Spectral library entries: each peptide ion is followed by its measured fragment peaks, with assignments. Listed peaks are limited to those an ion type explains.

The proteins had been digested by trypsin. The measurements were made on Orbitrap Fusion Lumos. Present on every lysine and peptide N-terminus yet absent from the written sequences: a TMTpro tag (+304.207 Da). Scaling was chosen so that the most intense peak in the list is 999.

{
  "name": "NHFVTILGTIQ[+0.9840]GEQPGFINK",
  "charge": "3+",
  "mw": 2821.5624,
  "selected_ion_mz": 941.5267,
  "mz": [443.248, 979.592, 452.253, 565.370, 635.367, 499.791, 451.320, 802.457, 401.730, 593.850, 678.448, 508.797, 352.196, 490.298, 556.316, 903.506, 1129.671, 1016.592, 703.384, 305.215, 998.578, 302.150, 644.369, 882.539, 825.515, 675.389, 1090.627, 858.462, 962.568, 885.497, 793.946, 765.435],
  "rel_int": [999, 741, 640, 389, 384, 370, 303, 255, 254, 251, 244, 231, 211, 195, 189, 182, 170, 165, 164, 155, 133, 124, 119, 115, 99, 83, 83, 74, 69, 64, 63, 62],
  "assignment": ["b5-H2O++", "y6", "b5++", "y2", "b9-H2O++", "b6-H2O++", "y1", "b4", "b4++", "b8++", "y3", "b6++", "b3++", "y6++", "b2", "b5", "b7", "b6", "b3", "intact tag", "b6-H2O", "int(PGF)", "b9++", "y5", "y4", "a3", "y7-NH3", "b13++", "y6-NH3", "b5-H2O", "b12++", "b11++"]
}
Est. probability: 95%

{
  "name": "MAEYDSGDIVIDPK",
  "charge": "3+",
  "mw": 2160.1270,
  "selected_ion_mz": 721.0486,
  "mz": [548.372, 1173.503, 636.334, 451.319, 914.423, 274.690, 663.398, 799.397, 776.483, 507.292, 436.254, 260.087, 305.214, 279.097, 375.115, 1286.581, 645.387, 875.547, 332.203, 213.159, 1001.446, 1058.473, 203.065, 1386.649, 1385.650],
  "rel_int": [999, 540, 398, 293, 224, 193, 165, 165, 122, 120, 112, 84, 80, 66, 62, 53, 47, 35, 33, 23, 23, 22, 18, 18, 15],
  "assignment": ["y2", "b8", "b3", "y1", "b5", "y2++", "y3", "b4", "y4", "b2", "b1", "int(DSG)", "intact tag", "int(YD)", "int(DSGD)", "b9", "y3-H2O", "y5", "y3++", "int(IV)", "b6", "b7", "int(DS)", "b10 isotope", "b10"]
}
Est. probability: 99%